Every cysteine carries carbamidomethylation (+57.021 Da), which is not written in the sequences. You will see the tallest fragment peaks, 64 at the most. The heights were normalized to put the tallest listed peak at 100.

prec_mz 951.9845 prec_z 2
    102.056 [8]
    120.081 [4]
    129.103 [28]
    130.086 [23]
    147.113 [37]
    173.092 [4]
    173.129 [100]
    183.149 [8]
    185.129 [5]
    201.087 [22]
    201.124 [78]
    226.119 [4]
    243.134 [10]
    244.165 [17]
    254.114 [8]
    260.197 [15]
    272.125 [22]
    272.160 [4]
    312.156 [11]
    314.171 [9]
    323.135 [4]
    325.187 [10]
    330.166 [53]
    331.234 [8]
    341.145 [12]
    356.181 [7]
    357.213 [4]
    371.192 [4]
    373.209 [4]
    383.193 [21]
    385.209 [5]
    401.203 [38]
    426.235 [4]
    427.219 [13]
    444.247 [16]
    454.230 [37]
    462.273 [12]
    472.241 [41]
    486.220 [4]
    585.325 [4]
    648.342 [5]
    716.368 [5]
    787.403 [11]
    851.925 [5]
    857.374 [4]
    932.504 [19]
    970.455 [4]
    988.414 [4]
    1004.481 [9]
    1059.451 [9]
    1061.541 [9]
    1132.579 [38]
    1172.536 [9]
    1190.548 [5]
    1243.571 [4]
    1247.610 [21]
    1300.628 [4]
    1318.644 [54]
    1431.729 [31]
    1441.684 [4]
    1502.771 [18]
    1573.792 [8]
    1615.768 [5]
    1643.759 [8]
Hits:
1. SLEAAIADAEQRGEMAIK [very high, 99%]
Formula: C79H135N23O29S
Mass error: +1.5 ppm
Share of listed intensity explained: 86%
Cleavages seen: 14 of 17
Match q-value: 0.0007
Protein: Keratin, type II cytoskeletal 8 (Krt8, P11679)
Residues: 336-353
Species: Mus musculus
Neutral mass: 1901.954 Da
Peptide ends: one end was not made by the enzyme
Annotated peaks: {"147.113": "y1 +K", "260.197": "y2 +I", "331.234": "y3 +A", "462.273": "y4 +M", "648.342": "y6 +GE", "932.504": "y8 +QR", "1061.541": "y9 +E", "1132.579": "y10 +A", "1247.610": "y11 +D", "1318.644": "y12 +A", "1431.729": "y13 +I", "716.368": "y13^2", "1502.771": "y14 +A", "1573.792": "y15 +A", "787.403": "y15^2", "851.925": "y16^2 +E", "201.124": "b2 +SL", "330.166": "b3 +E", "401.203": "b4 +A", "472.241": "b5 +A", "585.325": "b6 +I", "1441.684": "b14", "1643.759": "b16 +MA", "129.103": "y1-18", "130.086": "y1-17", "1300.628": "y12-18", "312.156": "b3-18", "383.193": "b4-18", "454.230": "b5-18", "173.129": "a2", "373.209": "a4", "444.247": "a5", "1615.768": "a16", "173.092": "EA-28 internal", "185.129": "AI internal", "201.087": "EA internal", "243.134": "LE internal", "254.114": "EAA-18 internal", "272.125": "EAA internal", "314.171": "LEA internal", "371.192": "AIAD internal", "385.209": "LEAA internal", "102.056": "Imm-E"}

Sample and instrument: Species sampled: Mus musculus. Recorded for this sample: treatment: germ-free. The proteins underwent trypsin digestion. Fragmentation | HCD.